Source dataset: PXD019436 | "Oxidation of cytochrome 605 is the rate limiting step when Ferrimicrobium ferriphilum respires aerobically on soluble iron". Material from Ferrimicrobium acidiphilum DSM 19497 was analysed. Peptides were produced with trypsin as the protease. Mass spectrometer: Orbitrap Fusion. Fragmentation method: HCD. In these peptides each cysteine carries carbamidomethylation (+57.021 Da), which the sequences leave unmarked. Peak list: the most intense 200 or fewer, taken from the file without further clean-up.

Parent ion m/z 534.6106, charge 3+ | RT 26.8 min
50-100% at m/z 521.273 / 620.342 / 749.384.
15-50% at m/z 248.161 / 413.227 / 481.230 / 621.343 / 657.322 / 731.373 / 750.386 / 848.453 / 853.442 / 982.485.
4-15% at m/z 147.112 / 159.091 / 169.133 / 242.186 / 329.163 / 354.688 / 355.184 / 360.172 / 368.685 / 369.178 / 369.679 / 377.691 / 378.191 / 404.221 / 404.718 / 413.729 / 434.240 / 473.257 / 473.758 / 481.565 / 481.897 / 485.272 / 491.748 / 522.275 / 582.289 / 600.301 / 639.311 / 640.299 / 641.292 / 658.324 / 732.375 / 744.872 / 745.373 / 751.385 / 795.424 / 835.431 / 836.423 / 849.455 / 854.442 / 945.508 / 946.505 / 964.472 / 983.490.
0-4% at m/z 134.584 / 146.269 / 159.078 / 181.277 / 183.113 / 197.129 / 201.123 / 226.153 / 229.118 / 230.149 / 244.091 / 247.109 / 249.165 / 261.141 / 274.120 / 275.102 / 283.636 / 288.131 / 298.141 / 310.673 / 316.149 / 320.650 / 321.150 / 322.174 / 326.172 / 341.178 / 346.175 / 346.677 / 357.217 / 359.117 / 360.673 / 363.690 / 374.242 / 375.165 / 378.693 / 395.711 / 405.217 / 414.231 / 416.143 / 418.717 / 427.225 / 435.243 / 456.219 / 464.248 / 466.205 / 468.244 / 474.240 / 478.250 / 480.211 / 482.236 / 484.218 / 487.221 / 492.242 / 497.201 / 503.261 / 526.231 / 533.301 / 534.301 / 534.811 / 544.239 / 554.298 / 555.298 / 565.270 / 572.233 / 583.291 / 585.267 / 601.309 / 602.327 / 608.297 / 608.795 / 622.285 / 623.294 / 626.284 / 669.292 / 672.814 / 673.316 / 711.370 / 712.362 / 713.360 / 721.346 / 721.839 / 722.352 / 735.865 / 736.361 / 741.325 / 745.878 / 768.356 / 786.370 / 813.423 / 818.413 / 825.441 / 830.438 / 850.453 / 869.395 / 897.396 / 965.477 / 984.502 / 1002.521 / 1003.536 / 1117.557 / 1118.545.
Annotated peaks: y1 147.112, immonium W 159.091, int(PV-CO) 169.133, int(PV) 197.129, int(VE-CO) 201.123, int(VE) 229.118, y2-H2O 230.149, b2 242.186, int(DQ) 244.091, y2 248.161, y2 iso1 249.165, y4++ 261.141, int(SW) 274.120, int(EVS-H2O) 298.141, y5++ 310.673, int(EVS) 316.149, b6-NH3++ 320.650, int(PVE) 326.172, b6++ 329.163, b3 357.217, b7-H2O++ 368.685, b7-NH3++ 369.178, b7-NH3++ iso1 369.679, int(SWT) 375.165, b7++ 377.691, b7++ iso1 378.191, b7++ iso2 378.693, int(DQDG) 416.143, b8++ 427.225, y3 434.240, y3 iso1 435.243, y8-H2O++ 464.248, b4-NH3 468.244, y8++ 473.257, y8++ iso1 473.758, b4 485.272, b9++ 491.748, y4-H2O 503.261, y4 521.273, y4 iso1 522.275, b5-H2O 582.289, b5-H2O iso1 583.291, b5 600.301, b5 iso1 601.309, y5-H2O 602.327, y5 620.342, y5 iso1 621.343, b6-H2O 639.311, b6-NH3 640.299, b6 657.322, b6 iso1 658.324, y6-H2O 731.373, y6-H2O iso1 732.375, y13-H2O++ 735.865, b7-H2O 736.361, y13++ 744.872, y13++ iso1 745.373, y13++ iso2 745.878, y6 749.384, y6 iso1 750.386, y6 iso2 751.385, y7-H2O 830.438, b8-H2O 835.431, b8-NH3 836.423, y7 848.453, y7 iso1 849.455, y7 iso2 850.453, b8 853.442, b8 iso1 854.442, y8 945.508, y8 iso1 946.505, b9-H2O 964.472, b9-H2O iso1 965.477, b9 982.485, b9 iso1 983.490, b9 iso2 984.502, y9 1002.521, y10 1117.557
ID: LKDQDGPVEVSWTK, probability 0.99
Mods: none; Molecular formula: C71H112N18O24; Theoretical neutral mass: 1600.8097 Da; Error: +0.2 ppm; Share of listed intensity explained: 75%; Neutral mass: 1600.810 Da; Order not shown by the fragments: none